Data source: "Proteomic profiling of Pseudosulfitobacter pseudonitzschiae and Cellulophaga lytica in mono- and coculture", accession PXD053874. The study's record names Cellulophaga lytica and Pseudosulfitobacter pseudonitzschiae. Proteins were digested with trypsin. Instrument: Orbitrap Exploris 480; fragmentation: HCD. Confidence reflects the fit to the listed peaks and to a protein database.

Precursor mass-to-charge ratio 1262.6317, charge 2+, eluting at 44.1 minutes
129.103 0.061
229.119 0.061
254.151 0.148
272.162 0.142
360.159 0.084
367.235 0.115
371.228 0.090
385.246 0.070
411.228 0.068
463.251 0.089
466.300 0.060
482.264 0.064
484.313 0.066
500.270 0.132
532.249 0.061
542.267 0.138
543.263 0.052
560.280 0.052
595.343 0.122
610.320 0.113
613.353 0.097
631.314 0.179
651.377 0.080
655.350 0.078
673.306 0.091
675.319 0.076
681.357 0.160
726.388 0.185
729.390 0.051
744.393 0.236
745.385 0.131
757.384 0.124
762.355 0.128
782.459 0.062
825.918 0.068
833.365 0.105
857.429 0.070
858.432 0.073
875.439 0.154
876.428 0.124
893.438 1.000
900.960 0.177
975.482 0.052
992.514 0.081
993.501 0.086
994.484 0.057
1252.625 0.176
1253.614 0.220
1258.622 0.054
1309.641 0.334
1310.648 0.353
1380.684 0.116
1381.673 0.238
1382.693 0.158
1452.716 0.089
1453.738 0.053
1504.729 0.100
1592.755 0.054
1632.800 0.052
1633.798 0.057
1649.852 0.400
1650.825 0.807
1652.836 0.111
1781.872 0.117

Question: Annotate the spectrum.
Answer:
129.103,y1-H2O
229.119,int. VE
254.151,b3-H2O
272.162,b3
360.159,int. VEM
367.235,b4-H2O
371.228,int. ASIV
385.246,b4
463.251,y4
466.300,b5-H2O
484.313,b5
595.343,b6-H2O
610.320,y5
613.353,b6
681.357,y6
726.388,b7-H2O
744.393,b7
857.429,b8-H2O
858.432,b8-H2O isotope
875.439,b8
893.438,y8
975.482,y9-NH3
992.514,y9
1252.625,y11
1253.614,precursor-H2O++
1309.641,y12
1310.648,y12 isotope
1380.684,y13
1632.800,y16-NH3
1633.798,y16-NH3 isotope

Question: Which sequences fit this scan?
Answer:
#1 IASIVEMMPTAAGPYVPDAFTNTK	99%

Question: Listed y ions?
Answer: y4, y5, y6, y8, y9, y11, y12 and y13.

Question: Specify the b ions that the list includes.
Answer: b3, b4, b5, b6, b7 and b8.

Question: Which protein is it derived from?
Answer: Glycoside hydrolase family 43 (Celly_0437, F0R9F0, Cellulophaga lytica), residues 315 to 338.